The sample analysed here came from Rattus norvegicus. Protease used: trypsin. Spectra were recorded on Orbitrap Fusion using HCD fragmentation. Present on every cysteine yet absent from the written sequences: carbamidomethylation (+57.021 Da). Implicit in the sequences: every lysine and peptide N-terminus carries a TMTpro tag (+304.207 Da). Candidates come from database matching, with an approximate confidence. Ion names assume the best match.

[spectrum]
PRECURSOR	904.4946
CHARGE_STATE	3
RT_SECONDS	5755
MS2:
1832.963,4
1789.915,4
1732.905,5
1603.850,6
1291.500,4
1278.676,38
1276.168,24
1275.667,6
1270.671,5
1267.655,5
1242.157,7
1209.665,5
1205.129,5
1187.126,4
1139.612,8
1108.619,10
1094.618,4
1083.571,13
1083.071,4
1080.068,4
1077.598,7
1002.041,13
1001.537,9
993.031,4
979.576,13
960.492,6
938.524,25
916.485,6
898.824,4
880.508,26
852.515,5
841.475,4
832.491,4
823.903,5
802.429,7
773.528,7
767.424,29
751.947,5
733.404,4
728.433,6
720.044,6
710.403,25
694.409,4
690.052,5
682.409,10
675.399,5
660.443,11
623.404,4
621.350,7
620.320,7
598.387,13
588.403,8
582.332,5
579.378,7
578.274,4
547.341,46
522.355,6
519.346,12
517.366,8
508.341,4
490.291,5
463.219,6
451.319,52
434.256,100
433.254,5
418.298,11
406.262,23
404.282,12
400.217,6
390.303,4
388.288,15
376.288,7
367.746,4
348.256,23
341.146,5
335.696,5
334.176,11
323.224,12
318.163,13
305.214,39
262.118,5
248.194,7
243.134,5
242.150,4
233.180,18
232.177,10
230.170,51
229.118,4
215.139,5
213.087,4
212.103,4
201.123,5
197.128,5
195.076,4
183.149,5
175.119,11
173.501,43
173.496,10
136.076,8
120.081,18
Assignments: y1 = 451.319 | y2 = 598.387 | y4 = 841.475 | y5 = 938.524 | y6 = 1094.618 | y7^2 = 621.350 | y10 = 1603.850 | y10^2 = 802.429 | y11 = 1732.905 | y12^2 = 916.485 | y14^2 = 1001.537 | y15^2 = 1083.071 | y16^2 = 1139.612 | b1 = 434.256 | b2 = 547.341 | b3 = 710.403 | b4 = 767.424 | b5 = 880.508 | b6 = 979.576 | b7 = 1108.619 | b8 = 1209.665 | b14^2 = 993.031 | y6-17 = 1077.598 | a1 = 406.262 | a2 = 519.346 | a3 = 682.409 | a5 = 852.515 | p-17^3 = 898.824 | int(VE-28) = 201.123 | int(PN) = 212.103 | int(VE) = 229.118 | int(FN) = 262.118 | int(IYG) = 334.176 | int(PNE) = 341.146 | immonium F = 120.081 | immonium Y = 136.076 | tag ion = 305.214 | y14^2 M+1 = 1002.041
Candidates:
1. EIYGLVETFNFRPNEFK [near certain]
PTMs: only the fixed ones
Molecular formula: C115[13C]14H193N25[15N]4O34
Precursor mass error: +0.1 ppm
Source protein: ATP synthase mitochondrial F1 complex assembly factor 1 (Predicted), isoform CRA_a (Atpaf1, A6JZ48)
Position in protein: 306-322
Protein's organism: Rattus norvegicus
Measured neutral mass: 2710.462 Da
Residues the ladder does not order: F9-N10